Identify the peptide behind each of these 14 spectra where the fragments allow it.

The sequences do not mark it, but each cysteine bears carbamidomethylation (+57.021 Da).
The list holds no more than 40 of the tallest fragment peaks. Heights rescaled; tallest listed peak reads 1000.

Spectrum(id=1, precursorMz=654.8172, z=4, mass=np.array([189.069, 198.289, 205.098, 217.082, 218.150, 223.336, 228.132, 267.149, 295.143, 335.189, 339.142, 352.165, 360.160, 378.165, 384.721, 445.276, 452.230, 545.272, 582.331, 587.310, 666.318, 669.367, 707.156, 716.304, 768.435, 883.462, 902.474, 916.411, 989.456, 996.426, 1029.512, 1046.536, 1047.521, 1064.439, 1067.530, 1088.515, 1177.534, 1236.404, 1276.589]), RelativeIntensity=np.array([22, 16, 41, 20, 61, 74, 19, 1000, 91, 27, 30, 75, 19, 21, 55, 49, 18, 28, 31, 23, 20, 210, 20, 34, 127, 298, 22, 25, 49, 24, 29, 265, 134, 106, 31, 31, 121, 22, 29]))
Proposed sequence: FFGMSEDGLKMDLVYDVSHNIAK
P(correct): 90%
Other possibilities: none in contention
Assignments: 218.150 y2 | 445.276 y4 | 582.331 y5 | 669.367 y6 | 335.189 y6^2+ | 768.435 y7 | 384.721 y7^2+ | 883.462 y8 | 1067.530 y19^2+ | 295.143 b2 | 352.165 b3 | 267.149 a2 | 189.069 int. GM | 205.098 int. FG | 217.082 int. SE | 228.132 int. NI | 339.142 int. SHN | 360.160 int. MDL | 378.165 int. VYD

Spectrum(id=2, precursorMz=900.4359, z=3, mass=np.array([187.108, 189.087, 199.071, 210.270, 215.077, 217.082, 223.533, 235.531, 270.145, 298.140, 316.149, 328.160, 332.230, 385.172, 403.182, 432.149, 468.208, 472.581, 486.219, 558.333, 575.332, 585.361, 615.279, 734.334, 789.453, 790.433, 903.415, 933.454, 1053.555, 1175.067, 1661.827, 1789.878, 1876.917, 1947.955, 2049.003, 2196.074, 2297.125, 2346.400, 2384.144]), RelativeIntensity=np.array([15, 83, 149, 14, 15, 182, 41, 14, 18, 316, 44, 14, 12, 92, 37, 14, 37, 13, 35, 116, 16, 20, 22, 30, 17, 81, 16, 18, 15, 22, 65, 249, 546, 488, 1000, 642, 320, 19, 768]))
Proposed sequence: DTVSTFTASGAITEMAEASRDAAVAAR
P(correct): 90%
Other possibilities: none in contention
Assignments: 558.333 y6 | 1661.827 y16 | 1789.878 y18 | 1876.917 y19 | 1947.955 y20 | 2049.003 y21 | 2196.074 y22 | 2297.125 y23 | 2384.144 y24 | 217.082 b2 | 316.149 b3 | 403.182 b4 | 199.071 b2-18 | 298.140 b3-18 | 385.172 b4-18 | 486.219 b5-18 | 734.334 b7-18 | 189.087 a2 | 187.108 int. VS

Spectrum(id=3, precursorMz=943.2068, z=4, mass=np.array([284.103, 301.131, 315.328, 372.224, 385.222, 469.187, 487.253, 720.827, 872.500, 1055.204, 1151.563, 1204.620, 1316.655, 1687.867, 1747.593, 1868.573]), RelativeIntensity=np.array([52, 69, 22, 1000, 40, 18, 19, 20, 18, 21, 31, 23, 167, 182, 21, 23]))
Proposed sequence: VVWNNADNAIHTATSGTGASDPNSGKAFDTGLIDPGAK
P(correct): 60%
Other possibilities: none in contention
Assignments: 372.224 y4 | 487.253 y5 | 1204.620 y12 | 1687.867 y17 | 385.222 b3 | 301.131 int. WN

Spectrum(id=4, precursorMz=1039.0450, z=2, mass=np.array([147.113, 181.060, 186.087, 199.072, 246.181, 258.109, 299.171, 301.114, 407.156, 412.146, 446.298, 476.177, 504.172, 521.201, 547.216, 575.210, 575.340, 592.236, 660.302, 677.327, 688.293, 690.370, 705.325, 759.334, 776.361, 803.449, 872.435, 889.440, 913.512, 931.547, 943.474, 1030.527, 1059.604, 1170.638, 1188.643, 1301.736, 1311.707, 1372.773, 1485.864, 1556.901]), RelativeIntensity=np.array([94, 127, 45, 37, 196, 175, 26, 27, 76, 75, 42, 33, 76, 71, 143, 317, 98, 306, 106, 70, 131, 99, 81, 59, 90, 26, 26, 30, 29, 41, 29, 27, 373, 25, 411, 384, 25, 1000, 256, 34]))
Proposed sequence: AGYDNAIAIEGAKIDETVVK
P(correct): 99%
Other possibilities: none in contention
Assignments: 147.113 y1 | 246.181 y2 | 446.298 y4 | 575.340 y5 | 690.370 y6 | 803.449 y7 | 931.547 y8 | 1059.604 y10 | 1188.643 y11 | 1301.736 y12 | 1372.773 y13 | 1485.864 y14 | 1556.901 y15 | 407.156 b4 | 521.201 b5 | 592.236 b6 | 705.325 b7 | 776.361 b8 | 889.440 b9 | 1170.638 y11-18 | 504.172 b5-17 | 575.210 b6-17 | 688.293 b7-17 | 759.334 b8-17 | 677.327 a7 | 1030.527 prec-17^2+ | 186.087 int. NA | 258.109 int. EGA | 299.171 int. NAI | 301.114 int. DNA

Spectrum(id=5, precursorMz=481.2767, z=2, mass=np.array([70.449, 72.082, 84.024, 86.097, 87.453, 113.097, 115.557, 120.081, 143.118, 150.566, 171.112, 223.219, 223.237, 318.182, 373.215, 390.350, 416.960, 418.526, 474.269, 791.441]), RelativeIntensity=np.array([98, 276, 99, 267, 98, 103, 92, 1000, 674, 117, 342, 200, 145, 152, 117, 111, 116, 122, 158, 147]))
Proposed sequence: AVFAVTTPR
P(correct): 99%
Other possibilities: none in contention
Assignments: 373.215 y3 | 474.269 y4 | 791.441 y7 | 171.112 b2 | 318.182 b3 | 143.118 a2 | 72.082 imm(V) | 120.081 imm(F)

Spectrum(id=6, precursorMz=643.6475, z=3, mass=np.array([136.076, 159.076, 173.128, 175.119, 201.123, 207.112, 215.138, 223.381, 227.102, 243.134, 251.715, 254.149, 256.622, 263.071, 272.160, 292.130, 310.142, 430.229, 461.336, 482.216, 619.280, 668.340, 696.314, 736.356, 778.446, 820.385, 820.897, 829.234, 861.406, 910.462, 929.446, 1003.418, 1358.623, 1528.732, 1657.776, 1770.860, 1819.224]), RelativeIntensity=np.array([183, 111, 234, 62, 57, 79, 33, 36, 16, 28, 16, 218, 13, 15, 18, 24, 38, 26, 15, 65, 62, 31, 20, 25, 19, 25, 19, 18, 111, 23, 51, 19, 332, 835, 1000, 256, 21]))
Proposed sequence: ASIEGIPREDLEHFCR
P(correct): 99%
Other possibilities: none in contention
Assignments: 175.119 y1 | 482.216 y3 | 619.280 y4 | 310.142 y4^2+ | 861.406 y6 | 1358.623 y10 | 736.356 y11^2+ | 1528.732 y12 | 1657.776 y13 | 1770.860 y14 | 929.446 y15^2+ | 159.076 b2 | 272.160 b3 | 820.385 y13-18^2+ | 254.149 b3-18 | 173.128 int. SI-28 | 201.123 int. SI | 215.138 int. IE-28 | 243.134 int. IE

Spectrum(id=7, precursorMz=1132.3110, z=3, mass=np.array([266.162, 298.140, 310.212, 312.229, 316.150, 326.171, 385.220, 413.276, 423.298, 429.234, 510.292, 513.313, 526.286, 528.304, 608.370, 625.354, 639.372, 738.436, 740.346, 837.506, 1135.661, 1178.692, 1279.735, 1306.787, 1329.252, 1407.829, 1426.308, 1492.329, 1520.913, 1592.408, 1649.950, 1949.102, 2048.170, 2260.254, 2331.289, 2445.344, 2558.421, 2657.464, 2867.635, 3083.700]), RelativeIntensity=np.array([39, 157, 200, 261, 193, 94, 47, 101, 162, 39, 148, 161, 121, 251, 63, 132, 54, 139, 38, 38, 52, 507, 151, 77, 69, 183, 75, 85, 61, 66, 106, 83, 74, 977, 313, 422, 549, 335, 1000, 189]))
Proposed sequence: IVVTDPIVLNAPDVGEIEITKPINLIDKTHK
P(correct): 99%
Other possibilities: none in contention
Assignments: 385.220 y3 | 513.313 y4 | 1178.692 y10 | 1306.787 y11 | 1407.829 y12 | 1520.913 y13 | 1649.950 y14 | 1949.102 y17 | 2048.170 y18 | 2260.254 y20 | 2331.289 y21 | 2445.344 y22 | 2558.421 y23 | 2657.464 y24 | 1329.252 y24^2+ | 2867.635 y26 | 3083.700 y28 | 312.229 b3 | 413.276 b4 | 528.304 b5 | 625.354 b6 | 738.436 b7 | 837.506 b8 | 1135.661 b11 | 266.162 y2-18 | 510.292 b5-18 | 298.140 int. VTD-18 | 310.212 int. PIV | 316.150 int. VTD | 326.171 int. DPI | 423.298 int. PIVL

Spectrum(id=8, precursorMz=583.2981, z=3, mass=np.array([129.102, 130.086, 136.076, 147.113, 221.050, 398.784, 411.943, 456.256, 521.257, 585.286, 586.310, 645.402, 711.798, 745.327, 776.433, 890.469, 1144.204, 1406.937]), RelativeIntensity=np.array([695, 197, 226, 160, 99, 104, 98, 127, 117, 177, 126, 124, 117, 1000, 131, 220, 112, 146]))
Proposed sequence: RVAEECINMIKDAAK
P(correct): 90%
Other possibilities: none in contention
Assignments: 147.113 y1 | 645.402 y6 | 776.433 y7 | 890.469 y8 | 456.256 b4 | 745.327 b6 | 129.102 y1-18 | 130.086 y1-17

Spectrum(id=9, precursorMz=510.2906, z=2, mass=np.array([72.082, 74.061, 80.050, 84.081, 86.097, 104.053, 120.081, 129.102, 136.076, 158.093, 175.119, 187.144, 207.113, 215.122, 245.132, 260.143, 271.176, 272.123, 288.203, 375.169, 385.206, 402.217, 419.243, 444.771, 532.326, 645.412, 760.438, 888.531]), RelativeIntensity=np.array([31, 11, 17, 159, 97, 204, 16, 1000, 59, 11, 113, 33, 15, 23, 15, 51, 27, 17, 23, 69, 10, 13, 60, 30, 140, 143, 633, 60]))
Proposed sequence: MKDILMLR
P(correct): 99%
Other possibilities: none in contention
Assignments: 175.119 y1 | 288.203 y2 | 419.243 y3 | 532.326 y4 | 645.412 y5 | 760.438 y6 | 888.531 y7 | 444.771 y7^2+ | 260.143 b2 | 375.169 b3 | 158.093 y1-17 | 271.176 y2-17 | 402.217 y3-17 | 245.132 int. LM | 84.081 imm(K-17) | 86.097 imm(L/I) | 104.053 imm(M)

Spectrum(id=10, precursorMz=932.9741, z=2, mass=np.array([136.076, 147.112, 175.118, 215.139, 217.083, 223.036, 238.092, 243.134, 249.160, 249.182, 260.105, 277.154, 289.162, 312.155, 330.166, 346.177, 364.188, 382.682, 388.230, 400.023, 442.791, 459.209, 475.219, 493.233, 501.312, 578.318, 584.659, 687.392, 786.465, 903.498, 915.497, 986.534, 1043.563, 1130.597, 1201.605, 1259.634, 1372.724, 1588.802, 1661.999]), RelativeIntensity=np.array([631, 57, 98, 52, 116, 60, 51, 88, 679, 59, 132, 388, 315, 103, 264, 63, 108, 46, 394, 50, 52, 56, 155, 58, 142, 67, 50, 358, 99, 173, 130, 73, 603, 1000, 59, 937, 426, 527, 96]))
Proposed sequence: YLSELESGAEVWIVNR
P(correct): 99%
Other possibilities: none in contention
Assignments: 175.118 y1 | 289.162 y2 | 388.230 y3 | 501.312 y4 | 687.392 y5 | 786.465 y6 | 915.497 y7 | 986.534 y8 | 1043.563 y9 | 1130.597 y10 | 1259.634 y11 | 1372.724 y12 | 1588.802 y14 | 277.154 b2 | 364.188 b3 | 493.233 b4 | 346.177 b3-18 | 475.219 b4-18 | 249.160 a2 | 215.139 int. EL-28 | 217.083 int. SE | 243.134 int. EL | 312.155 int. LSE-18 | 330.166 int. LSE | 459.209 int. SELE | 136.076 imm(Y)

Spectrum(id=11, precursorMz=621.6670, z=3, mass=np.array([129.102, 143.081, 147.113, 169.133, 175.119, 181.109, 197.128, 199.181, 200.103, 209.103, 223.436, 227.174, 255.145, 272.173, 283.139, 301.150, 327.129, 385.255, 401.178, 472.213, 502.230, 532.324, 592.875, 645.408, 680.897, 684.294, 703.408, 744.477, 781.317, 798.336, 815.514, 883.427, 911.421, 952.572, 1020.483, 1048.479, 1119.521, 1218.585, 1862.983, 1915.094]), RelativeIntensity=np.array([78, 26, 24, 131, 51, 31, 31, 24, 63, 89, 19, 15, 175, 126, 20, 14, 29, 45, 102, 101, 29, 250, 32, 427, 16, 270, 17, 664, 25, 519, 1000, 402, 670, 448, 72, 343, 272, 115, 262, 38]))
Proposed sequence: REDAPDNLHAVIFLPR
P(correct): 99%
Other possibilities: none in contention
Assignments: 175.119 y1 | 272.173 y2 | 385.255 y3 | 532.324 y4 | 645.408 y5 | 744.477 y6 | 815.514 y7 | 952.572 y8 | 401.178 b3 | 472.213 b4 | 684.294 b6 | 798.336 b7 | 911.421 b8 | 1048.479 b9 | 1119.521 b10 | 1218.585 b11 | 255.145 y2-17 | 781.317 b7-17 | 883.427 a8 | 1020.483 a9 | 1862.983 prec | 181.109 int. HA-28 | 209.103 int. HA | 327.129 int. PDN

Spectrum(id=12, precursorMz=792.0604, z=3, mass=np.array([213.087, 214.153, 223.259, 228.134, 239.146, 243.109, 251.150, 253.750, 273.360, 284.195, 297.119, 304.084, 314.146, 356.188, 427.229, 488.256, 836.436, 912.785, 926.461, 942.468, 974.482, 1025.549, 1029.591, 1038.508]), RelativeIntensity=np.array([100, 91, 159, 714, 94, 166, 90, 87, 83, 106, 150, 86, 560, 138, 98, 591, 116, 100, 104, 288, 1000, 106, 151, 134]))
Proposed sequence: LNAGAPDGSADSM[+15.9949]AALRSGLNELK
P(correct): 60%
Other possibilities: none in contention
Assignments: 1029.591 y9 | 974.482 y19^2+ | 1038.508 y21^2+ | 228.134 b2 | 356.188 b4 | 427.229 b5 | 213.087 int. PD | 243.109 int. NAG | 314.146 int. NAGA

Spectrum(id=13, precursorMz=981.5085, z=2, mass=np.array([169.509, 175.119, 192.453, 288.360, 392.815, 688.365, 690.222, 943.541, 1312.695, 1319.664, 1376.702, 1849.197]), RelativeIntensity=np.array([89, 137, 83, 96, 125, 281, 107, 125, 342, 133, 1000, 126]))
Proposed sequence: GSTLNIGQM[+15.9949]TAALGQQSIR
P(correct): 90%
Other possibilities: none in contention
Assignments: 175.119 y1 | 688.365 y6 | 943.541 y9 | 1319.664 y12 | 1376.702 y13 | 1312.695 y13-64

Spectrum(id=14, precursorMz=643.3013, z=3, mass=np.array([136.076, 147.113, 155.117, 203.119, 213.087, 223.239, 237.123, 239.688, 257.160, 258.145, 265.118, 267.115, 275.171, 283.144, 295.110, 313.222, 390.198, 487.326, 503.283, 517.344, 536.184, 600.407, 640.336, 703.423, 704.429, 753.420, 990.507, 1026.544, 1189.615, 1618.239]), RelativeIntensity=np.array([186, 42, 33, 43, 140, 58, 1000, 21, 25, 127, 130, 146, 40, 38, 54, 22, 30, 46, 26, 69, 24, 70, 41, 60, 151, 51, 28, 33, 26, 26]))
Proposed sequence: TYFDPDYCIIHLDQK
P(correct): 99%
Other possibilities: none in contention
Assignments: 147.113 y1 | 275.171 y2 | 390.198 y3 | 503.283 y4 | 640.336 y5 | 753.420 y6 | 1026.544 y8 | 265.118 b2 | 257.160 y2-18 | 258.145 y2-17 | 237.123 a2 | 213.087 int. DP | 536.184 int. PDYC | 136.076 imm(Y)

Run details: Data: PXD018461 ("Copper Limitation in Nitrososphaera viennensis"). The sample under study is from Nitrososphaera viennensis EN76. The study examines how the soil ammonia-oxidizing archaeon Nitrososphaera viennensis responds to copper limitation induced by the chelator TETA. Transcriptomics compared copper-limited and copper-replete cultures. Proteomics covered only two copper-limited cultures harvested on day 13, with no control proteomes. For digestion, trypsin was used. The experiment used Q Exactive Plus as its mass spectrometer. The software merged each recognised isotope cluster into one peak at charge 1.